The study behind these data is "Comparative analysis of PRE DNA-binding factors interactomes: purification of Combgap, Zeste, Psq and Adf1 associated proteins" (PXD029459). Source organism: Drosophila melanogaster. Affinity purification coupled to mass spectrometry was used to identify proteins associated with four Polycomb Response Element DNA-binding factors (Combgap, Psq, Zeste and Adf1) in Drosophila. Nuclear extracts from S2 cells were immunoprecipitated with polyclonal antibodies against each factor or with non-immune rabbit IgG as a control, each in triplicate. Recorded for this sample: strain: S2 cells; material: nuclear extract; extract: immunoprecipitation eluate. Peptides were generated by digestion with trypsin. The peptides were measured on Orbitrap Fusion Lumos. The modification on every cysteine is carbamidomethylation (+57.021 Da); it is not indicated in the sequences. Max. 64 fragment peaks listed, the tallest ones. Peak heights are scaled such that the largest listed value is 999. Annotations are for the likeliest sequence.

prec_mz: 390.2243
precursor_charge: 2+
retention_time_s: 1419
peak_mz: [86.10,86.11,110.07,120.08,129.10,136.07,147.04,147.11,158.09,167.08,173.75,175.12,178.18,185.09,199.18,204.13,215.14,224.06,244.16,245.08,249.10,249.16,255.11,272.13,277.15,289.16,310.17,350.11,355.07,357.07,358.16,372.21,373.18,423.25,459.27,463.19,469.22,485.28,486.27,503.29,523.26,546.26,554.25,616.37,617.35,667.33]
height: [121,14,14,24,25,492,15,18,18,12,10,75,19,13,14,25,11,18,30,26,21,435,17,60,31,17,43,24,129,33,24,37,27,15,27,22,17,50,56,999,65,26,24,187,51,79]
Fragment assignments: 175.12: y1 +R, 503.29: y5, 616.37: y6 +I, 277.15: b2 +YI, 158.09: y1-NH3, 485.28: y5-H2O, 486.27: y5-NH3, 249.16: a2, 86.10: L/I immonium, 136.07: Y immonium
Candidate peptides:
  YIGSLAR (prob. 65%)
Measured neutral mass: 778.434 Da